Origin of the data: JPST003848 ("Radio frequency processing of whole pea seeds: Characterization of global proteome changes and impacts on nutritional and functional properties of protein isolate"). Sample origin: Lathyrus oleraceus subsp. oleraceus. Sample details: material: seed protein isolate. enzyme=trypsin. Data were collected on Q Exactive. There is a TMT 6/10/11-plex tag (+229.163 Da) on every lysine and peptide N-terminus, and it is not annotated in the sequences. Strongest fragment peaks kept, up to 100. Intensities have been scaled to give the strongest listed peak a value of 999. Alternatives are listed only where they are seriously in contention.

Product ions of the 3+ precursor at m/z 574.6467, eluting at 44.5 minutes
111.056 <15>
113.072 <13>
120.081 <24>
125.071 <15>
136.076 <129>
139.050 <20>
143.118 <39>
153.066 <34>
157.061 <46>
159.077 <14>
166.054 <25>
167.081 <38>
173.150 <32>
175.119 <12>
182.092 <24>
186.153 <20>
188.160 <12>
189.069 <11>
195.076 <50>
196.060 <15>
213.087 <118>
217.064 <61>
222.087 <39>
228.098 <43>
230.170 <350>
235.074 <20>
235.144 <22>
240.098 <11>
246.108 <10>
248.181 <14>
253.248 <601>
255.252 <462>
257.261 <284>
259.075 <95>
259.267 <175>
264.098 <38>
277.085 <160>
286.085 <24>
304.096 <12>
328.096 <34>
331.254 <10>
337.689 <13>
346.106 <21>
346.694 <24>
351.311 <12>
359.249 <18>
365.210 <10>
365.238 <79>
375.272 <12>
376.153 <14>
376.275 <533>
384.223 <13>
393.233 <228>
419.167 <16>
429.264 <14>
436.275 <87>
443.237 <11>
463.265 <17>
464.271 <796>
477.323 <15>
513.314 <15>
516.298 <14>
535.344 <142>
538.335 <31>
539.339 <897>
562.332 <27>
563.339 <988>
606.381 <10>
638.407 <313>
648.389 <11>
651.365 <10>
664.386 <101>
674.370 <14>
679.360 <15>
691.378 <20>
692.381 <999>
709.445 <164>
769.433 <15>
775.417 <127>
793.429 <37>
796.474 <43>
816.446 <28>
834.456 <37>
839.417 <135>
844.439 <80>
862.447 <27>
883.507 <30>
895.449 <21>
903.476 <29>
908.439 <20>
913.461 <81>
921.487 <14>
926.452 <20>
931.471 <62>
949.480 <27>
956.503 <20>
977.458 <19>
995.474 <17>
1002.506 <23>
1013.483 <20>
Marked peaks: y1 (376.275); y2 (539.339); y3 (638.407); y4 (709.445); y5 (796.474); y6 (883.507); b1 (393.233); b2 (464.271); b3 (563.339); b4 (692.381); b5 (839.417); b6 (926.452); b7 (1013.483); y1-NH3 (359.249); b4-H2O (674.370); b5-CH4SO (775.417); b6-CH4SO (862.447); b6-H2O (908.439); b7-CH4SO (949.480); b7-H2O (995.474); a1 (365.238); a2 (436.275); a3 (535.344); a4 (664.386); int SA (159.077); int M(ox)S-H2O (217.064); int SSA-H2O (228.098); int M(ox)S (235.074); int SSA (246.108); int EM(ox)-H2O (259.075); int EM(ox) (277.085); int VEM(ox) (376.153); Y immonium (136.076); whole tag (230.170)
Rank 1: YAVEM(ox)SSAVYK (99%)
Elemental formula: C72[13C]8H126N14[15N]2O23S
Calculated monoisotopic mass: 1720.9112 Da
Error: +4.1 ppm
Intensity explained: 69%
Order taken from the database: none